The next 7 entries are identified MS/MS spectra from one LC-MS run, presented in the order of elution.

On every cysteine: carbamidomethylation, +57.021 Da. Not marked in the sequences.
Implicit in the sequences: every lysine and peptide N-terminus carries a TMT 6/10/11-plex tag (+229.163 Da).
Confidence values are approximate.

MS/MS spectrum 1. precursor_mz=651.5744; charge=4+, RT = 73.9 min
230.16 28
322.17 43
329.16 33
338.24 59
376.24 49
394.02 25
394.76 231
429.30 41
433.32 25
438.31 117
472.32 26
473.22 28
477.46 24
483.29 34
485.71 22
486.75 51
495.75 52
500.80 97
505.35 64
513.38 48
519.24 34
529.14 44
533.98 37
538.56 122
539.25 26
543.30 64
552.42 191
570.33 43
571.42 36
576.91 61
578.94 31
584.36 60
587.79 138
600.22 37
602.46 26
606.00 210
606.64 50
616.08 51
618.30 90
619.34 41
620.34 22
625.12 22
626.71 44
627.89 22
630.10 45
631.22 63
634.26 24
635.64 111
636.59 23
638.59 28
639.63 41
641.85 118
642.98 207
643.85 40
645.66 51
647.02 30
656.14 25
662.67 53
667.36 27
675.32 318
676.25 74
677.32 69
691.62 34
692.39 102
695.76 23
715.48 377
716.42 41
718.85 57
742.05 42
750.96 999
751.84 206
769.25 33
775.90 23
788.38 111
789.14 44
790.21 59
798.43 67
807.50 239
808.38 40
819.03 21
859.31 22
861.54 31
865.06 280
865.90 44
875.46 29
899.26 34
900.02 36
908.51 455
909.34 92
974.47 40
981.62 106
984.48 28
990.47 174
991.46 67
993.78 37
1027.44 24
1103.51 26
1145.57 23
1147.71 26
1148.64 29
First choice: MASVGLSDIAM(+15.99)DTTVTHATSHGR
Probability: 99%
Also possible: n/a
Peaks accounted for:
y14^2 750.96
y17^2 908.51
y13^2 715.48
b5 675.32
y16^2 865.06
y15^2 807.50
b6^2 394.76
y17^3 606.00
b9^2 552.42
b8 990.47
b10^2 587.79
y15^3 538.56
y12^2 641.85
b7^2 or y4-H2O 438.31
b6 788.38
b4 618.30
b5 isotope 676.25
b8 isotope 991.46
b4 isotope 619.34
b3 519.24
b7 875.46
b9 1103.51

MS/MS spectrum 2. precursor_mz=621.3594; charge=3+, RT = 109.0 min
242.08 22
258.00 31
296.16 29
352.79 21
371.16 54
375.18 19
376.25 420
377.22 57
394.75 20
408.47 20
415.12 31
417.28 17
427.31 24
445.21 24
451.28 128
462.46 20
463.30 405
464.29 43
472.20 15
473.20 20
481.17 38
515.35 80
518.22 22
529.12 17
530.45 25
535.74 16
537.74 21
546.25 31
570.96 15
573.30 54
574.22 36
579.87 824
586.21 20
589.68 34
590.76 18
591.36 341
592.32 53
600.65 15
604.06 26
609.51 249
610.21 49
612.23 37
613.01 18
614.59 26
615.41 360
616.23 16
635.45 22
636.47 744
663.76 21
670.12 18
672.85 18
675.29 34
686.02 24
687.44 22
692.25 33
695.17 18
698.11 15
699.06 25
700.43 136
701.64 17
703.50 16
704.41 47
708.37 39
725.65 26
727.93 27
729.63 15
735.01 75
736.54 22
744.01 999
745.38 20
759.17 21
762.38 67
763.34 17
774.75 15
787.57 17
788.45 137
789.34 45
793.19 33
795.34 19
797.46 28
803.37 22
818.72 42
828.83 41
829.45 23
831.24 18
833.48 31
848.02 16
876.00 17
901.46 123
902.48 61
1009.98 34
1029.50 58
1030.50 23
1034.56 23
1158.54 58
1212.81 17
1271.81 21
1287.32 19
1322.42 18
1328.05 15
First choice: QSTEILQELQSK
Probability: 99%
Also possible: n/a
Peaks accounted for:
b11^2 744.01
b8^2 579.87
b9^2 636.47
y1 376.25
y2 463.30
prec-H2O^3 615.41
y3 591.36
b5 788.45
b10^2 or y10-H2O^2 700.43
b6^2 451.28
b6 901.46
b7^2 515.35
b6 isotope 902.48
b8 1158.54
b7 1029.50
y1 isotope 377.22
y3-H2O 573.30
y3 isotope 592.32
y4 704.41
b5 isotope 789.34
y2 isotope 464.29
y6^2 481.17
b4 675.29
y5 833.48
b3 546.25
y3^2 296.16
b2 445.21
b2-H2O 427.31
b7 isotope 1030.50
y4-NH3 687.44
a3 518.22
y7^2 537.74
b9 1271.81

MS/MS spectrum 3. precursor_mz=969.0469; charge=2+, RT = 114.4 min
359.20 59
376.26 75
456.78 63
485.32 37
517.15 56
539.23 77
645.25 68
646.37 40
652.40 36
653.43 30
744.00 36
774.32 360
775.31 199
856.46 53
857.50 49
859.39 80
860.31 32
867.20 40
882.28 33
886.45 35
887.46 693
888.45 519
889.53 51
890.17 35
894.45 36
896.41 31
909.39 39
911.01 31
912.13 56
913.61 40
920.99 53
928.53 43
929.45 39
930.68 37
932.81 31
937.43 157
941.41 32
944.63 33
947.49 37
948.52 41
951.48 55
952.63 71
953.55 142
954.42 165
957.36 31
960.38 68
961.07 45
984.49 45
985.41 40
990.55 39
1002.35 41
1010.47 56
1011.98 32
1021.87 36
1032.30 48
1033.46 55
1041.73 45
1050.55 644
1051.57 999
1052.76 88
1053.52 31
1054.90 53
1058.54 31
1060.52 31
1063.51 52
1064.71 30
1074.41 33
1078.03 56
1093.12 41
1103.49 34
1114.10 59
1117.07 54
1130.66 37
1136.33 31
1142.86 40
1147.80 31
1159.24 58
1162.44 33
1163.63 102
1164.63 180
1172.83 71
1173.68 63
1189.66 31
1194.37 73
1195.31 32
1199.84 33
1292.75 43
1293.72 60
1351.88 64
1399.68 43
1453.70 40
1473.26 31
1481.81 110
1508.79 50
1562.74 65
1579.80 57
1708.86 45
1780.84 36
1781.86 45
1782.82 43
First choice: EASQELPPGFLYK
Probability: 99%
Also possible: n/a
Peaks accounted for:
b6 887.46
y7 1050.55
b5 774.32
b5 isotope 775.31
y6 953.55
y8 1163.63
a6 859.39
y2 539.23
y1 376.26
b4 645.25
b3 517.15
y5 856.46
b8-H2O 1063.51
b7 984.49
y9 1292.75
y3 652.40

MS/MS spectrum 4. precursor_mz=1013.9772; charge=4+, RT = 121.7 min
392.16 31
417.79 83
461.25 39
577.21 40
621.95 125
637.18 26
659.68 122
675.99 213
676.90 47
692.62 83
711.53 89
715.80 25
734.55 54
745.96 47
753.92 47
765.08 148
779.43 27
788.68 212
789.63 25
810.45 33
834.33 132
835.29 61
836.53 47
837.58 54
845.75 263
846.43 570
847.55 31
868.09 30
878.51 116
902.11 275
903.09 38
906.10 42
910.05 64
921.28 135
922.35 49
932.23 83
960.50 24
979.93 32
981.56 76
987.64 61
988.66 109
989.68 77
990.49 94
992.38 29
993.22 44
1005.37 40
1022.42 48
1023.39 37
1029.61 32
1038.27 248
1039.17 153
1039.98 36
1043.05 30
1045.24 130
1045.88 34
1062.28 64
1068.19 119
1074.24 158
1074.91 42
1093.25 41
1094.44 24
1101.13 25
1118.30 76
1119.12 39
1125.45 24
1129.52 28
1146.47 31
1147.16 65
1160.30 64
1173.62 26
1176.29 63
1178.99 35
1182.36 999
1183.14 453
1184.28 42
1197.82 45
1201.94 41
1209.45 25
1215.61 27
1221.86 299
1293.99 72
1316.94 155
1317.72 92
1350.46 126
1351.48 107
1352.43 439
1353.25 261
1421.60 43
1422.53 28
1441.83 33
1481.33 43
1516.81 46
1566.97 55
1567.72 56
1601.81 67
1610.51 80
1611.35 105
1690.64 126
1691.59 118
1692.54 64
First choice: LSAHTHTLSLTDINELVCGAPGDAPCATSPCGGAGCR
Probability: 99%
Also possible: n/a
Peaks accounted for:
b20^2 1182.36
b24^2 1352.43
b24^3 902.11
y17^2 845.75
b17^2 1038.27
y13^2 675.99
b20^3 788.68
b23^2 1316.94
b19^3 765.08
y9 921.28
y8 834.33
b28^3 1045.24
y17 1690.64
y13 1350.46
y17 isotope 1691.59
b23^3 878.51
b16^2 988.66
y13 isotope 1351.48
y14^2 or a5 711.53
b15^2 932.23
y8^2 417.79
b29^2 1610.51
y19^2 910.05
y8 isotope 835.29
b28^2 1566.97
y9 isotope 922.35
y10 1022.42
y14 1421.60
y6 577.21
y10 isotope 1023.39
y3 392.16
y14 isotope 1422.53

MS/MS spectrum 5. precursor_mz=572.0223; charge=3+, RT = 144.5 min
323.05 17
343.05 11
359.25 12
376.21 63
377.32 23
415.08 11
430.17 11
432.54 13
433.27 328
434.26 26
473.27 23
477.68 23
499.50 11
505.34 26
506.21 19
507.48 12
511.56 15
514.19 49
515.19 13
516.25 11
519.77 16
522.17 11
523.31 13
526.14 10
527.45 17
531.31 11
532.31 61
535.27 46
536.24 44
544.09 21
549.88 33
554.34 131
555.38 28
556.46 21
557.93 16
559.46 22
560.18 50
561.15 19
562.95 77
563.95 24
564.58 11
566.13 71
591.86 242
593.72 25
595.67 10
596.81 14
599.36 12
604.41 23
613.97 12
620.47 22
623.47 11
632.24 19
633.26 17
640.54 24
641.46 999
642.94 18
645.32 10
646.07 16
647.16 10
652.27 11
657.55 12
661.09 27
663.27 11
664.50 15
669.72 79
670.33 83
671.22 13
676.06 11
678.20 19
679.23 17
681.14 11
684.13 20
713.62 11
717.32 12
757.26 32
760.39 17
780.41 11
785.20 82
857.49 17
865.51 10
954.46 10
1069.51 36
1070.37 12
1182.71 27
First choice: LIEVNGVDLVGK
Probability: 99%
Also possible: n/a
Peaks accounted for:
b10^2 641.46
y2 433.27
b9^2 591.86
b11^2 670.33
y1 376.21
y3 532.31
b8^2 535.27
b8 1069.51
b9 1182.71
y2 isotope 434.26
b7^2 477.68
y1 isotope 377.32
b8 isotope 1070.37

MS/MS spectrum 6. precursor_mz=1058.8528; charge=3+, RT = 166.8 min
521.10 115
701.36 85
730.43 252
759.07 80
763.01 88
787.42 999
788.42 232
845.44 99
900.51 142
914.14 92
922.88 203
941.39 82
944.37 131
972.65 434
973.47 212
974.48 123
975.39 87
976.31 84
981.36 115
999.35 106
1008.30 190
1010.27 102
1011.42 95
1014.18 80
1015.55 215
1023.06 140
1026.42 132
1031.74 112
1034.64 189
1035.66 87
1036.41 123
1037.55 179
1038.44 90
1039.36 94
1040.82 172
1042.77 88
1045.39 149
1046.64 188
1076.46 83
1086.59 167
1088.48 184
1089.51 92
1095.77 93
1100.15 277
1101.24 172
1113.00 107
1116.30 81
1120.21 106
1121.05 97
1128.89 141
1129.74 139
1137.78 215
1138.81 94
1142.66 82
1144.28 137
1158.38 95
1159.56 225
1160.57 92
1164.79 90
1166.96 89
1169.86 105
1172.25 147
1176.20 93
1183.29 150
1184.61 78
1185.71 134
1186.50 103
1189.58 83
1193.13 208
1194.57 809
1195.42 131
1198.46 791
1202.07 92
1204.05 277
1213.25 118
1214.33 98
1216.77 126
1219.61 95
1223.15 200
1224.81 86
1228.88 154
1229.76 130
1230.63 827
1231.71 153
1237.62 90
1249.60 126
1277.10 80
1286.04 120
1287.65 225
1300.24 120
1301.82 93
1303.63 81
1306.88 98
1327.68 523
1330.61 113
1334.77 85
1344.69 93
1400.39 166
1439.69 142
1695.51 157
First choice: MGIGLGSENAAGPCNWDEADIGPWAK
Probability: 99%
Also possible: n/a
Peaks accounted for:
y5 787.42
b11 1230.63
b21^2 1194.57
y15^2 972.65
y4 730.43
y5 isotope 788.42
b10 1159.56
b12 1287.65
y7 1015.55
b16^2 922.88
b22^2 1223.15
b9 1088.48
y8 1086.59
b25^2 1400.39
b11 isotope 1231.71
y6 900.51
y14^2 944.37
y10 1330.61
b7 845.44
b10 isotope 1160.57
b9 isotope 1089.51
y21^2 1237.62
b5 701.36
y11^2 759.07

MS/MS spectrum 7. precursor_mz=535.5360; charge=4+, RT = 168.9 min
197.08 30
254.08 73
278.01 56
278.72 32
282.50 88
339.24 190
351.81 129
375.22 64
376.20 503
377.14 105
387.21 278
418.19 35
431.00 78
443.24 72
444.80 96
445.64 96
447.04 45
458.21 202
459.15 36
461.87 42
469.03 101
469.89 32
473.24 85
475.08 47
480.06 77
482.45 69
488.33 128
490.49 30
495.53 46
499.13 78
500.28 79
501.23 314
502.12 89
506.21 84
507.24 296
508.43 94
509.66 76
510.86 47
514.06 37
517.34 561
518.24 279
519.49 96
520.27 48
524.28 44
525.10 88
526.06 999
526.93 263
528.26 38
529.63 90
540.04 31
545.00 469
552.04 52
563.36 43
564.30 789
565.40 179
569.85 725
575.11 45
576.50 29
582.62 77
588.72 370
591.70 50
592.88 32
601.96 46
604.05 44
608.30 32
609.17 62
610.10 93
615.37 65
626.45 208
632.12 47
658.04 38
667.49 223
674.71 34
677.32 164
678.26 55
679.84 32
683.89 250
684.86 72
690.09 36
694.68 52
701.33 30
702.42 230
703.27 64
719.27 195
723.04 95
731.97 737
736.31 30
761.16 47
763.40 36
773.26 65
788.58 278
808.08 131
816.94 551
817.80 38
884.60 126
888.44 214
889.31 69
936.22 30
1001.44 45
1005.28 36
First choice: EVPFADLSNMEIGMK
Probability: 99%
Also possible: n/a
Peaks accounted for:
y7^2 526.06
y3 564.30
b11^2 731.97
y8^2 569.85
y7-H2O^2 517.34
b13^2 816.94
y1 376.20
b8^2 545.00
b7^2 501.23
y2 507.24
b12^2 788.58
y10^2 683.89
b4 702.42
b10^2 667.49
b6 888.44
y9^2 626.45
b2 458.21
y11^2 719.27
y4^2 339.24
y3 isotope 565.40
y4 677.32
b13-H2O^2 808.08
b4^2 351.81
y1 isotope 377.14
b6^2 444.80
b11-H2O^2 723.04
y2 isotope 508.43
b6 isotope 889.31
b4 isotope 703.27
y4 isotope 678.26
b7 1001.44
b2 isotope 459.15

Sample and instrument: The biological source of the sample is Homo sapiens. The study engineers an Fc-based transport vehicle binding CD98hc (SLC3A2) to carry antibodies across the blood-brain barrier, and characterises its kinetics and biodistribution in knock-in mice and cynomolgus monkeys. These runs are TMT-multiplexed proteomics of isolated brain vessels (capillaries), likely used to profile membrane transporter targets such as CD98hc at the blood-brain barrier. The runs are two TMT sets, each split into 8 high-pH fractions. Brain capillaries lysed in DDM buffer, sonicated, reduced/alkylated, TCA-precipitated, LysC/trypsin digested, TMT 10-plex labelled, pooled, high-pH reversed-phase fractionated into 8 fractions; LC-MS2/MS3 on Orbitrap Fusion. Digestion protease: trypsin. Spectra were acquired by CID fragmentation; the instrument was Orbitrap Fusion. Fragment tolerance: 0.5 m/z.